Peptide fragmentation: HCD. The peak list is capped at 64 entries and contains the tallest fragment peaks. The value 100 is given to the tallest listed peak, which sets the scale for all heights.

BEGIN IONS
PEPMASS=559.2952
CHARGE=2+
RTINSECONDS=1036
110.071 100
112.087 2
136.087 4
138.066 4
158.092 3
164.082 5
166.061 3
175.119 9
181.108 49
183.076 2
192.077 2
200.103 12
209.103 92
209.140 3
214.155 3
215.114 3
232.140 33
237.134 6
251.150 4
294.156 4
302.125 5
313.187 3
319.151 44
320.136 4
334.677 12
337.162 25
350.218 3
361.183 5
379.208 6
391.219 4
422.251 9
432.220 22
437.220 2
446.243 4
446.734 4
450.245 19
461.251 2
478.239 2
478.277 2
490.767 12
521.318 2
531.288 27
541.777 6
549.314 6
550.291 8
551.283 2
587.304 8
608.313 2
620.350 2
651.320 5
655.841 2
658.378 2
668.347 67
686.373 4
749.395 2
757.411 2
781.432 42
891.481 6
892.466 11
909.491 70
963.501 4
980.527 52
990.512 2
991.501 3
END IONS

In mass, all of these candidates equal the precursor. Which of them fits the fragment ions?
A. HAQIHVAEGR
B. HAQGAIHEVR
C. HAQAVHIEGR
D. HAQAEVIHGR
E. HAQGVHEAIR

Result: A, HAQIHVAEGR.

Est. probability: 99%
What each peak is: 110.071 (immonium H), 209.103 (b_2), 909.491 (y_8), 668.347 (y_6), 980.527 (y_9), 181.108 (a_2), 319.151 (b_3-H2O), 781.432 (y_7), 232.140 (y_2), 531.288 (y_5), 337.162 (b_3), 432.220 (y_4), 450.245 (b_4), 490.767 (y_9^2), 334.677 (y_6^2), 200.103 (int AQ), 892.466 (y_8-NH3), 422.251 (a_4), 175.119 (y_1), 550.291 (p-H2O^2), 587.304 (b_5), 379.208 (b_7^2), 891.481 (y_8-H2O), 237.134 (int HV), 651.320 (y_6-NH3), 361.183 (y_3), 686.373 (b_6), 391.219 (y_7^2), 446.243 (y_8-H2O^2), 446.734 (y_8-NH3^2), 294.156 (b_5^2), 251.150 (int IH), 963.501 (y_9-NH3), 320.136 (b_3-NH3), 350.218 (int IHV), 158.092 (y_1-NH3), 313.187 (int AQI), 209.140 (int HV-CO), 215.114 (y_2-NH3), 757.411 (b_7), 658.378 (a_6), 112.087 (immonium R-NH3), 478.277 (int QIHV)